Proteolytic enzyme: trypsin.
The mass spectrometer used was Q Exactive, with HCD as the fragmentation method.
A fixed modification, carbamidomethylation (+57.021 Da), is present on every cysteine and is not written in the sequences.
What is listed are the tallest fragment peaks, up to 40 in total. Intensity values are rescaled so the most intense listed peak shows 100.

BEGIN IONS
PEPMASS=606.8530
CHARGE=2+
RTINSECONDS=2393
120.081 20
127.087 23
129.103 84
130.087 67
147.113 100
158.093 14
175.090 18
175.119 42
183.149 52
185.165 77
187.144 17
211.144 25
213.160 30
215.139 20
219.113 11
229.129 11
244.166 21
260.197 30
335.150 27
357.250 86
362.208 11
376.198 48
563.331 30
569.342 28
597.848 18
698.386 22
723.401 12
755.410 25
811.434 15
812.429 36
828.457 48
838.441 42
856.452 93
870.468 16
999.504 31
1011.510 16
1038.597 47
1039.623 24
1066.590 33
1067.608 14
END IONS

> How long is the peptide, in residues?
Its length is 11 residues.

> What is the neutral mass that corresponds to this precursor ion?
1211.691 Da = 2 × (m/z − 1.00728).

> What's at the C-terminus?
Lysine, K.

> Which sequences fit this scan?
RLGLEEGTPLK - 99%

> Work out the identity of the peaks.
129.10  y1-H2O
130.09  y1-NH3
147.11  y1
183.15  internal-PL-CO
211.14  internal-PL
260.20  y2
357.25  y3
569.34  b5
597.85  precursor-H2O++
698.39  b6
755.41  b7
828.46  a8
838.44  b8-H2O
856.45  b8
1038.60  a10
1066.59  b10

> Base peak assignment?
Ion: y1. m/z: 147.113. Corresponds to the last residue (K), charge 1+.

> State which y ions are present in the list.
y1, y2 and y3.

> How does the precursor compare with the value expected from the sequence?
Calculated m/z: 606.8510; error: +3.3 ppm.